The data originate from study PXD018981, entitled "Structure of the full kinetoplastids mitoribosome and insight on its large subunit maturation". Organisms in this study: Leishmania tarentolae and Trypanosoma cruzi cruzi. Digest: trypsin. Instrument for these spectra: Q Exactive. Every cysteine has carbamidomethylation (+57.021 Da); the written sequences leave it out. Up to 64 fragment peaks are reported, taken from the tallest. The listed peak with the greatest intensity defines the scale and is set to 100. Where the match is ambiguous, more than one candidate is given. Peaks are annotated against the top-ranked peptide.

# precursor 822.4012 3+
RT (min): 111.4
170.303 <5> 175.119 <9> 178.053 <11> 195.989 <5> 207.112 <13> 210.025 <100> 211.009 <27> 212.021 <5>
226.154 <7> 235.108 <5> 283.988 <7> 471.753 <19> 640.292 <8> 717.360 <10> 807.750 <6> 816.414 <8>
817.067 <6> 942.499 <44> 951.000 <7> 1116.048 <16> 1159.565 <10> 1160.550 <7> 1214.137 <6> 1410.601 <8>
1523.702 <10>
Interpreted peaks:
175.119  y(1) +R
717.360  y(6)
942.499  y(8) +PK
471.753  y(8)²⁺
951.000  y(16)²⁺
1116.048  y(20)²⁺
1159.565  y(21)²⁺ +S
235.108  b(2) +FS
640.292  b(12)²⁺
1410.601  b(13) +M
1523.702  b(14) +I
207.112  a(2)
226.154  int. PK
Leading candidate: FSSGGEAMREVQMIPKNLEGER 45% or FSSGGEAMREVQMLPKNLEGER 45%
Neutral mass: 2464.182 Da